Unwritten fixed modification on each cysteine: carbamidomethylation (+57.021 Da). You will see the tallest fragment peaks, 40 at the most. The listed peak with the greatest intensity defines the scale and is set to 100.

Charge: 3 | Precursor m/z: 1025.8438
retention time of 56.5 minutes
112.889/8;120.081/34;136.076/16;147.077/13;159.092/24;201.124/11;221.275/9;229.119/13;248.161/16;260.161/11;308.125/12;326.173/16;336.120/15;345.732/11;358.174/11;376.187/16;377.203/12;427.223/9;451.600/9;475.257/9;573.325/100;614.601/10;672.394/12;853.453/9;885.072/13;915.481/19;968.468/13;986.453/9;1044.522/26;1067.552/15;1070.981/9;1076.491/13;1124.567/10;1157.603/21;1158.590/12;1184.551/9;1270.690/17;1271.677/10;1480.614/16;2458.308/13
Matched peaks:
248.161	y(2)
377.203	y(3)
573.325	y(5)
672.394	y(6)
915.481	y(8)
1044.522	y(9)
1157.603	y(10)
1270.690	y(11)
229.119	b(2)
376.187	b(3)
475.257	b(4)
1076.491	b(10)
1480.614	b(14)
358.174	b(3)-H2O
201.124	a(2)
326.173	int(PVE)
427.223	int(PVET)
120.081	imm(F)
First choice: EVFVSDGENVDSSDLLVLLEDQVPVETK
Confidence: 0.90
PTMs: none; Molecular formula: C134H215N31O51; Error: -2.8 ppm; Share of listed intensity explained: 59%; Backbone bonds with an ion: 13 of 27; Source protein: Pyruvate carboxylase 1 (PYC1, P11154); Protein's organism: Saccharomyces cerevisiae; Precursor neutral mass: 3074.510 Da

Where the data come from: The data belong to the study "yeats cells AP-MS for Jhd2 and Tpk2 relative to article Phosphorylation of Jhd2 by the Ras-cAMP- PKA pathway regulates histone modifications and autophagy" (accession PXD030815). Taxon: Saccharomyces cerevisiae. Recorded for this sample: material: affinity-purified protein complexes from cell lysate; medium: YPD rich medium; time: grown to OD600 1.0; extract: anti-FLAG or IgG bead affinity purification, on-bead trypsin digest. The digest was prepared with trypsin. Instrument used: Q Exactive HF. Fragmentation used: HCD.